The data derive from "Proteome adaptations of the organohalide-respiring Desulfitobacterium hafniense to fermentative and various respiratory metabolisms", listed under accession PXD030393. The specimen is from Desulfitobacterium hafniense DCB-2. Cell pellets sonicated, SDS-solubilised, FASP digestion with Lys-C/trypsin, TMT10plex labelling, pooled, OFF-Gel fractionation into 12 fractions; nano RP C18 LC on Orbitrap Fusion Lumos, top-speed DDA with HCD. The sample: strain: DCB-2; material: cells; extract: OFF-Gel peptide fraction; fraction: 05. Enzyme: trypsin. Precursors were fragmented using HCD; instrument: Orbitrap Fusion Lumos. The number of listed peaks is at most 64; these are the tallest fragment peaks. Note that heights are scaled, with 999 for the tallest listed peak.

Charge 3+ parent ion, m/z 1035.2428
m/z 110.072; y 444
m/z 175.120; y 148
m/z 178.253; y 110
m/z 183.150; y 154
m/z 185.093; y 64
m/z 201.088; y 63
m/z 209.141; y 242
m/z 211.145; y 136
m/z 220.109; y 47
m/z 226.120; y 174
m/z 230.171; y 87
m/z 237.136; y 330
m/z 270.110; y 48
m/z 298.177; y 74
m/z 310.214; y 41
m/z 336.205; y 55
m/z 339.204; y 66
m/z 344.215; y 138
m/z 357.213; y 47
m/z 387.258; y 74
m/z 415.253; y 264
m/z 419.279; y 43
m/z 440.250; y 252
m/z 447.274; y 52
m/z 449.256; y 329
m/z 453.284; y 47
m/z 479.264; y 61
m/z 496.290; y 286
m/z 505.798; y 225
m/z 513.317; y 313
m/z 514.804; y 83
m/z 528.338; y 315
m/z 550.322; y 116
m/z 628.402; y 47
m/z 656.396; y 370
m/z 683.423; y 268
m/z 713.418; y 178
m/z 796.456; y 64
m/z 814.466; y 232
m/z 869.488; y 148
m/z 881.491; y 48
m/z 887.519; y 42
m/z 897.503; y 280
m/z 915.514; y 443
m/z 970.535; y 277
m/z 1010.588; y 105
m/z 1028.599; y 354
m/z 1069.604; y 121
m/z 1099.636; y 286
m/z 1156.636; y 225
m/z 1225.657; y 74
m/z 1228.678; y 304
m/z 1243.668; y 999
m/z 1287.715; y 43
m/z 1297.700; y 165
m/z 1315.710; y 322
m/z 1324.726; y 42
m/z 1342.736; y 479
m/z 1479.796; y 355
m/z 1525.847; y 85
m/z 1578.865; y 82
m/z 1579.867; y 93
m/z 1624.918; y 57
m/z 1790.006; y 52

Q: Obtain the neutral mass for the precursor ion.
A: Evaluating 3 × (m/z − 1.00728) gives 3102.707 Da.

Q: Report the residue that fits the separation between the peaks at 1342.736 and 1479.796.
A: The residue matching the gap of 137.060 is histidine (H), residue mass 137.059.

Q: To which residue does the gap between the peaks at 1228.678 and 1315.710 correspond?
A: For a gap of 87.032, the match is serine (S), with residue mass 87.032.

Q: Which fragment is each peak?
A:
175.120 y1 +R
513.317 y4 +PQL
683.423 y6 +GI
869.488 y8 +GE
970.535 y9 +T
1069.604 y10 +V
1156.636 y11 +S
1243.668 y12 +S
1342.736 y13 +V
1479.796 y14 +H
1578.865 y15 +V
344.215 b1 +[TMT6plex]-N
415.253 b2 +A
528.338 b3 +L
656.396 b4 +Q
713.418 b5 +G
814.466 b6 +T
915.514 b7 +T
1028.599 b8 +L
1099.636 b9 +A
1228.678 b10 +E
1315.710 b11 +S
1525.847 b13 +PI
1624.918 b14 +V
881.491 b15²⁺ +H
496.290 y4-NH3
1225.657 y12-H2O
1324.726 y13-H2O
796.456 b6-H2O
897.503 b7-H2O
1010.588 b8-H2O
1297.700 b11-H2O
387.258 a2
628.402 a4
887.519 a7
1287.715 a11
183.150 PI-CO internal
185.093 SP internal
201.088 AE internal
209.141 VH-CO internal
211.145 PI internal
226.120 PQ internal
237.136 VH internal
298.177 SPI internal
310.214 PIV internal
336.205 VHV internal
339.204 IPQ internal
447.274 PIVH internal
110.072 imm. H
230.171 tag ion
1579.867 y15+i

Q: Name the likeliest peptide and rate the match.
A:
  [TMT6plex]-NALQGTTLAESPIVHVSSVTGEGIPQLR | 99%

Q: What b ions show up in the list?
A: b1, b2, b3, b4, b5, b6, b7, b8, b9, b10, b11, b13, b14 and b15.

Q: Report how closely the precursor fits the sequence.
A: The computed m/z is 1035.2365; the error is therefore +6.1 ppm.